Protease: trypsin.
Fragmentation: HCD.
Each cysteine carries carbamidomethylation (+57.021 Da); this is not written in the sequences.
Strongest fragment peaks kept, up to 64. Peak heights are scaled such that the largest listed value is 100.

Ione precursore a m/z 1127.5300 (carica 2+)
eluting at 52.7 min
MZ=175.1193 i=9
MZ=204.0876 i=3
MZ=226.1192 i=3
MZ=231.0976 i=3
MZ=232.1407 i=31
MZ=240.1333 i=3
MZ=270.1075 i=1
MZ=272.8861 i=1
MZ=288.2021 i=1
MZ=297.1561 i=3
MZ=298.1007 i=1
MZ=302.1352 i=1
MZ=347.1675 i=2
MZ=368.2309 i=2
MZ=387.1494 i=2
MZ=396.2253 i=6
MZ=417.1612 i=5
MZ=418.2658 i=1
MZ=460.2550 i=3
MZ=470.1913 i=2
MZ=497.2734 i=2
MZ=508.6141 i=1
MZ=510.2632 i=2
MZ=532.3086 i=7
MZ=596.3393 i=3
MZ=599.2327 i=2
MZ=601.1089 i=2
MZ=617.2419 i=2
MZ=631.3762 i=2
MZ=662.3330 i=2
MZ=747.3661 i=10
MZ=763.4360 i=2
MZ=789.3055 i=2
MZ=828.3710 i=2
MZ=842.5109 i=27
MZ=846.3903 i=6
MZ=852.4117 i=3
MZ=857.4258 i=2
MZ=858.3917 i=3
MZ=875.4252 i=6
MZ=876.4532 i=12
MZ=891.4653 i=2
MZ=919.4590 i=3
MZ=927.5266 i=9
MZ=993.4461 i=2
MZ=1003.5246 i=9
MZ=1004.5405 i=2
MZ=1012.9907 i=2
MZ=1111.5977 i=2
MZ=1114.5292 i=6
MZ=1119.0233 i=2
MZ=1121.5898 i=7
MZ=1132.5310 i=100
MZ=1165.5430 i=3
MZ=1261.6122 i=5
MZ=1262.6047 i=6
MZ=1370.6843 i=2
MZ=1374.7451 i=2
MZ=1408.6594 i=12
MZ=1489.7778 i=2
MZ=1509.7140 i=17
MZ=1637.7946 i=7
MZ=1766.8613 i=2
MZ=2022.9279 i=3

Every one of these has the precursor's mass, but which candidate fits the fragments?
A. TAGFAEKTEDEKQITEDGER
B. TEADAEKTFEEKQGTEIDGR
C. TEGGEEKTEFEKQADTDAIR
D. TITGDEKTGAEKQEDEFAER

Best fit: B
b and y ions matched: 2 for A, 20 for B, 3 for C and 3 for D.

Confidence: 0.99
Fragment ions: 175.12 is y1; 231.10 is b2; 232.14 is y2; 302.14 is b3; 347.17 is y3; 387.15 is int. EADA; 417.16 is b4; 460.26 is y4; 470.19 is b5-H2O; 599.23 is b6-H2O; 617.24 is b6; 747.37 is y7; 828.37 is b8-H2O; 846.39 is b8; 857.43 is y8-H2O; 858.39 is y8-NH3; 875.43 is y8; 919.46 is y16(2+); 993.45 is b9; 1003.52 is y9; 1114.53 is y10-H2O; 1119.02 is p-NH3(2+); 1261.61 is y11; 1262.60 is y11 M+1; 1408.66 is y12; 1509.71 is y13; 1637.79 is y14; 1766.86 is y15; 2022.93 is b18